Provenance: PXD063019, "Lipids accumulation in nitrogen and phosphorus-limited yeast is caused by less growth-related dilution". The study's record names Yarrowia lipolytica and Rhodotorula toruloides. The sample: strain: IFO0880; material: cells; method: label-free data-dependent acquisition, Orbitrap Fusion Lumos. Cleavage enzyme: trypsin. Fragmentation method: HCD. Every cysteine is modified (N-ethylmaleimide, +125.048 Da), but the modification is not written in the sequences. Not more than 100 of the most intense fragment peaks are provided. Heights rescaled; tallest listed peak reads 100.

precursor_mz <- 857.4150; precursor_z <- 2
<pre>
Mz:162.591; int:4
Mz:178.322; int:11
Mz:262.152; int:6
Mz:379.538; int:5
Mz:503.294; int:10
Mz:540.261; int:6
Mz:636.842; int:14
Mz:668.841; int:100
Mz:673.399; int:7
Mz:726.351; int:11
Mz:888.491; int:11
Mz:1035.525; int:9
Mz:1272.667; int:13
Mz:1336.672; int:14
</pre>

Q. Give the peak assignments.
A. 262.152 (y2+) | 503.294 (y4+) | 673.399 (y6+) | 888.491 (y8+) | 1035.525 (y9+) | 1336.672 (y12+) | 668.841 (y12++) | 726.351 (y13++) | 1272.667 (y12-CH4SO+) | 636.842 (y12-CH4SO++)

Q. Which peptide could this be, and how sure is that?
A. VYDPGFM[Oxidation]NTAVLQSR
Confidence in the match: 99%